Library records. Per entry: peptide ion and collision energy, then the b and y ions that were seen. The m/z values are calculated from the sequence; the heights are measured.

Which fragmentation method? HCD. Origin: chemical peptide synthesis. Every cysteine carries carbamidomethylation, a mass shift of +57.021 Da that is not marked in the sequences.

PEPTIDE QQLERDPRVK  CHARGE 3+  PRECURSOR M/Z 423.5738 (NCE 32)
147.113 <5> <y1>
246.181 <3> <y2>
250.171 <100> <y4^2+>
328.180 <2> <b5^2+>
385.735 <4> <y6^2+>
402.282 <6> <y3>
450.257 <6> <y7^2+>
499.335 <52> <y4>
506.799 <13> <y8^2+>
561.804 <1> <b9^2+>
570.828 <3> <y9^2+>
770.379 <4> <b6>

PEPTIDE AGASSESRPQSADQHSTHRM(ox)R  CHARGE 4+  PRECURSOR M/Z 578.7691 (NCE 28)
129.066 <12> <b2>
200.103 <7> <b3>
287.135 <4> <b4>
534.759 <8> <y8^2+>
574.945 <3> <y14^3+>
603.956 <20> <y15^3+>
646.970 <24> <y16^3+>
671.307 <2> <y11^2+>
675.980 <71> <y17^3+>
704.991 <100> <y18^3+>
728.670 <34> <y19^3+>
747.677 <39> <y20^3+>
783.863 <4> <y13^2+>

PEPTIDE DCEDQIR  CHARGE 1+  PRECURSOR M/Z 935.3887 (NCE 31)
175.119 <38> <y1>
276.065 <13> <b2>
288.203 <6> <y2>
405.107 <11> <b3>
416.262 <73> <y3>
520.134 <14> <b4>
531.289 <19> <y4>
648.193 <10> <b5>
820.362 <100> <y6>

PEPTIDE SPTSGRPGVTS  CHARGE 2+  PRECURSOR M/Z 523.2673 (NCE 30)
106.050 <10> <y1>
185.092 <43> <b2>
207.098 <28> <y2>
286.140 <12> <b3>
337.185 <2> <y7^2+>
363.187 <4> <y4>
373.172 <4> <b4>
380.701 <2> <y8^2+>
420.222 <8> <b9^2+>
431.225 <7> <y9^2+>
460.240 <13> <y5>
470.746 <24> <b10^2+>
479.751 <88> <y10^2+>
586.294 <12> <b6>
616.341 <3> <y6>
673.363 <36> <y7>
740.369 <2> <b8>
760.395 <79> <y8>
839.437 <23> <b9>
861.442 <100> <y9>
940.485 <5> <b10>
958.495 <3> <y10>

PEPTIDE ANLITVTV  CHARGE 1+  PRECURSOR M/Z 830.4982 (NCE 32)
186.087 <59> <b2>
219.134 <17> <y2>
299.171 <100> <b3>
318.202 <2> <y3>
412.255 <13> <b4>
419.250 <2> <y4>
513.303 <14> <b5>
612.372 <5> <b6>
713.419 <3> <b7>

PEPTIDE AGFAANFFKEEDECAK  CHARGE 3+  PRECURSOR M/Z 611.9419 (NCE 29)
129.066 <11> <b2>
147.113 <7> <y1>
218.150 <8> <y2>
276.134 <29> <b3>
347.171 <7> <b4>
378.181 <7> <y3>
418.208 <2> <b5>
504.719 <5> <y8^2+>
507.223 <14> <y4>
578.253 <9> <y9^2+>
622.250 <10> <y5>
651.787 <14> <y10^2+>
708.809 <28> <y11^2+>
744.327 <71> <y12^2+>
751.293 <10> <y6>
779.846 <100> <y13^2+>
853.380 <23> <y14^2+>
880.335 <21> <y7>
881.891 <35> <y15^2+>
1008.430 <16> <y8>
1155.499 <15> <y9>
1302.567 <3> <y10>
1416.610 <2> <y11>